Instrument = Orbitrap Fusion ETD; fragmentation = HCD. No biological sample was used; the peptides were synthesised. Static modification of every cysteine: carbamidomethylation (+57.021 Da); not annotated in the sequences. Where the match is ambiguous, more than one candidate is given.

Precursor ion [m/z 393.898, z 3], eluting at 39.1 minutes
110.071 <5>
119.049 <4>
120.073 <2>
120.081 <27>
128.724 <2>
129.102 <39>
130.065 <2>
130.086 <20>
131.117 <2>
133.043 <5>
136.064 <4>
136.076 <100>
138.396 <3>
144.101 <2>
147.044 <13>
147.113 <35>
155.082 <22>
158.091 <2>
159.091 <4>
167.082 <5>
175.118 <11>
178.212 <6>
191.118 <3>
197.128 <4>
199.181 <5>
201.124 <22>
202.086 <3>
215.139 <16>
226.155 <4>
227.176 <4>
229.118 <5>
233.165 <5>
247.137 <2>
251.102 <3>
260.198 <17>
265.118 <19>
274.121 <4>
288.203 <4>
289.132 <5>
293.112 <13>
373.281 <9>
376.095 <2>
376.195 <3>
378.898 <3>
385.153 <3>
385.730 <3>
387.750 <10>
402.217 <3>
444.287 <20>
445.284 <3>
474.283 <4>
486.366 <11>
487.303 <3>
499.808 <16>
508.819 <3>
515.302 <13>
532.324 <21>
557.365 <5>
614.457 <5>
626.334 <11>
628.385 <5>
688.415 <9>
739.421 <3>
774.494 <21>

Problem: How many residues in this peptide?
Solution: The peptide is 9 residues long.

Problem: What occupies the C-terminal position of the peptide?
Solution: The residue is lysine (K).

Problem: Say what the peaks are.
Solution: y1 +K (147.11); y2 +L (260.20); y3 +L (373.28); y4 +L (486.37); y5 +K (614.46); y6 +C (774.49); y6++ (387.75); y7++ +I (444.29); y8++ +E (508.82); b2 +YE (293.11); y1-H2O (129.10); y1-NH3 (130.09); y8-H2O++ (499.81); a2 (265.12); int(LL-CO) (199.18); int(LL) (227.18); int(IC) (274.12); int(CK) (289.13); int(ICK) (402.22); int(ICKL) (515.30); Imm-C(cam) (133.04); Imm-Y (136.08)

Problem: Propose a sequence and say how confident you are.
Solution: YEICKLLLK
Certainty: secure, 99%

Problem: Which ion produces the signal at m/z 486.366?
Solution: That's y4 at m/z 486.366, in other words the last 4 residues (LLLK), charge 1+.